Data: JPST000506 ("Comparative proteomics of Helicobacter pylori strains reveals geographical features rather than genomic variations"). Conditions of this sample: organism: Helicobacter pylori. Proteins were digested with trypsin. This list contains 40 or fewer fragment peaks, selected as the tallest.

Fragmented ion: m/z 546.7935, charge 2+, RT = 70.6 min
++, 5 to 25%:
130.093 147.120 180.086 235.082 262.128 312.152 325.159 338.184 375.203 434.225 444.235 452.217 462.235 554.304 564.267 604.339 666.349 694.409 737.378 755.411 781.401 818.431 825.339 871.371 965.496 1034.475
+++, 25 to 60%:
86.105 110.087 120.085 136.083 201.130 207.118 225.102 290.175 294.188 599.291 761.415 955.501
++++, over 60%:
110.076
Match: HSLNFLSFK
P(correct): 0.99
Precursor error: -3.6 ppm
Share of listed intensity explained: 38%
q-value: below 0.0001
Taxon: Helicobacter pylori
Observed mass: 1091.572 Da
Peaks accounted for: 110.08: a1+, 225.10: b2+, 294.19: y2+, 599.29: b5+, 955.50: y8+, 434.23: b4-H2O+, 452.22: b4+, 338.18: b3+, 781.40: b7-H2O+, 375.20: internal LNF, 462.24: internal SLNF, 737.38: y6-H2O+, 755.41: y6+